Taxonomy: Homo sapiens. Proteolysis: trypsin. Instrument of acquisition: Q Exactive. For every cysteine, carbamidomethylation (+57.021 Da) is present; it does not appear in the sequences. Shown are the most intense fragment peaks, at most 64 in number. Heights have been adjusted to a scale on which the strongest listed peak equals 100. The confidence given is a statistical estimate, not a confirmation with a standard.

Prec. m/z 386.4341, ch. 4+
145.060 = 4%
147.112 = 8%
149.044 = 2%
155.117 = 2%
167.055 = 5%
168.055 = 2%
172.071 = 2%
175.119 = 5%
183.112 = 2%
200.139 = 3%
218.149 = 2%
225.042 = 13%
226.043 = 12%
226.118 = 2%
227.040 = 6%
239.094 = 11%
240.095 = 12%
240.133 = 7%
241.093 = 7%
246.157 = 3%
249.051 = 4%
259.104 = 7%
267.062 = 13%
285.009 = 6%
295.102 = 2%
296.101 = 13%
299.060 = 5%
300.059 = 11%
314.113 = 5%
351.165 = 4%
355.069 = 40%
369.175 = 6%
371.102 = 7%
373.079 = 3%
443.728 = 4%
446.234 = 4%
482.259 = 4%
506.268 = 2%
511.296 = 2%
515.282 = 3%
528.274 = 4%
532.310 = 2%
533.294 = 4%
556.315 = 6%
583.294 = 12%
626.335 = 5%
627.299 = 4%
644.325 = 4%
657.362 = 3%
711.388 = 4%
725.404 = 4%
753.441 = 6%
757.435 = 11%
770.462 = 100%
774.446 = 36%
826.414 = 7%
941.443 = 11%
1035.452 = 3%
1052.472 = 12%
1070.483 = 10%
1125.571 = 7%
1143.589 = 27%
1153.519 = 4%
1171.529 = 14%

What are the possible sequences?
SGNLTEDDKHNNAK (prob. 0.99)

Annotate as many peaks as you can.
1171.529	y10
1052.472	y9-H2O
583.294	y5
941.443	y8
1070.483	y9
147.112	y1
241.093	b3-H2O
259.104	b3
826.414	y7
446.234	y4
711.388	y6
145.060	b2
1153.519	y10-H2O
200.139	y2-H2O
218.149	y2